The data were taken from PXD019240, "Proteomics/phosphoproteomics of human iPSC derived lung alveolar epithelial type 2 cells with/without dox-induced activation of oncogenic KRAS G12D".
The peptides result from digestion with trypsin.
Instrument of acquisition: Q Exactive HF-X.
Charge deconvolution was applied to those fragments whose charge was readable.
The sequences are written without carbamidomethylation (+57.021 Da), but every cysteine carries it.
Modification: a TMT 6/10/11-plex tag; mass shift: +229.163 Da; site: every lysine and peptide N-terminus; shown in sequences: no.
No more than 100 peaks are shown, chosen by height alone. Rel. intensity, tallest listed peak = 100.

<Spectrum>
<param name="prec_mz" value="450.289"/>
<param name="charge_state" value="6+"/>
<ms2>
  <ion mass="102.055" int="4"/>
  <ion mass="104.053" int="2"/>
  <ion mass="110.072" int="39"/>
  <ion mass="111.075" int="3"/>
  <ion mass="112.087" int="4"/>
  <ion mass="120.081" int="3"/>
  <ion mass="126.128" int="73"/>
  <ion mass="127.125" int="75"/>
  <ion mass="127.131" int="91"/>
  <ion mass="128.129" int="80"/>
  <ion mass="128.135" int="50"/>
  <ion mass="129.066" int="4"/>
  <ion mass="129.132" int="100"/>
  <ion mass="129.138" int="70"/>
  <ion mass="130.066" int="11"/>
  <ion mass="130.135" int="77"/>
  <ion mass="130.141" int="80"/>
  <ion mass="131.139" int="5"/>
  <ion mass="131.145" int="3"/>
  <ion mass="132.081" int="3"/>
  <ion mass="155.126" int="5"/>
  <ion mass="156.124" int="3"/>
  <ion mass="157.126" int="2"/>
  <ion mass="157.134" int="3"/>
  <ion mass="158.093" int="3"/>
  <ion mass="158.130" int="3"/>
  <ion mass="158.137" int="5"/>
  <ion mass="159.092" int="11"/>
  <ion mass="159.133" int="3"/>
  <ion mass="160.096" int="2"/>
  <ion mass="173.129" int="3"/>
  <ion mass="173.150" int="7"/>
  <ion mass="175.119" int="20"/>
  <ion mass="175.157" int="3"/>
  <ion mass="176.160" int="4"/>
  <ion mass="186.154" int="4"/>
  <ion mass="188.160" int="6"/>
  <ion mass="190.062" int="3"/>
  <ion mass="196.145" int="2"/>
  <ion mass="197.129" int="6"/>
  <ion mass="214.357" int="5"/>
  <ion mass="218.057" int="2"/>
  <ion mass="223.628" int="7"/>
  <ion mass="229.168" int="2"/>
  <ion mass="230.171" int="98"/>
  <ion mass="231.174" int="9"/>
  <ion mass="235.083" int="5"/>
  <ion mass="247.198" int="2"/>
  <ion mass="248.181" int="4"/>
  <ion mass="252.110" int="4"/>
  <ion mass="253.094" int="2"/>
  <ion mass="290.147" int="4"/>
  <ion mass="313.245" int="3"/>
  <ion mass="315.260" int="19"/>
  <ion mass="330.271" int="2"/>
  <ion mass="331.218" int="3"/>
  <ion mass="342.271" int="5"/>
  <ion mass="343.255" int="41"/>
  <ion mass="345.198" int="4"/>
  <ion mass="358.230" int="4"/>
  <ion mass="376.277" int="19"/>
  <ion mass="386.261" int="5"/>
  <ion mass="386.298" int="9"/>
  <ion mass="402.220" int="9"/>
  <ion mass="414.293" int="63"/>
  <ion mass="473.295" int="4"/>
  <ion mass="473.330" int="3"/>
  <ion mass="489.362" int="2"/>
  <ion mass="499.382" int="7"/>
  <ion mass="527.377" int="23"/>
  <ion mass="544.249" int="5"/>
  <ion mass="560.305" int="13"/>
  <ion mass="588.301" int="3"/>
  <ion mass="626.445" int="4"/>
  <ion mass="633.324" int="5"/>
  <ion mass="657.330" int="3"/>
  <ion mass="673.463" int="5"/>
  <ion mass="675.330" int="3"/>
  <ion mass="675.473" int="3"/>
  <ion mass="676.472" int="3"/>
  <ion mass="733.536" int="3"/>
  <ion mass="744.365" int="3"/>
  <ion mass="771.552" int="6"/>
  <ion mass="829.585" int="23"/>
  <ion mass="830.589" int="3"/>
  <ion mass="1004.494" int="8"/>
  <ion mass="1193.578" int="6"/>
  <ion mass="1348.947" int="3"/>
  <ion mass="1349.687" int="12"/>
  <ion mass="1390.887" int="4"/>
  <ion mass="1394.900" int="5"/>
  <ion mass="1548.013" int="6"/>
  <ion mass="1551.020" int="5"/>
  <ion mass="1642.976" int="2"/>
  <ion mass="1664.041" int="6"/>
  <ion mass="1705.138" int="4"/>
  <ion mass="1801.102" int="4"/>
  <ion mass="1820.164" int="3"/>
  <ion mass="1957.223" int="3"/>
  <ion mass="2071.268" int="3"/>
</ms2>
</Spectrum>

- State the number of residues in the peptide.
  Length: 13 residues.

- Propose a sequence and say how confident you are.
  IAIVNHDKCKPKK
Confidence: firm, 99%

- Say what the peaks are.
  y1 (376.277), y2 (733.536), y6 (1705.138), y7 (1820.164), y8 (1957.223), y9 (2071.268), b1 (343.255), b2 (414.293), b3 (527.377), b4 (626.445), a1 (315.260), a2 (386.298), a3 (499.382), int DKC (633.324), Imm-H (110.072), intact tag (230.171), reporter ion (126.128), reporter ion (127.125), reporter ion (127.131), reporter ion (128.129), reporter ion (128.135), reporter ion (129.132), reporter ion (129.138), reporter ion (130.135), reporter ion (130.141), reporter ion (131.139), reporter ion (131.145), Imm-H isotope (111.075), intact tag isotope (231.174)

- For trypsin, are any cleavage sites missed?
  After K8 and K12; 2 in total.

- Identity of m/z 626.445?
  m/z 626.445 is assigned as b4, that is, the first 4 residues (IAIV), charge 1+.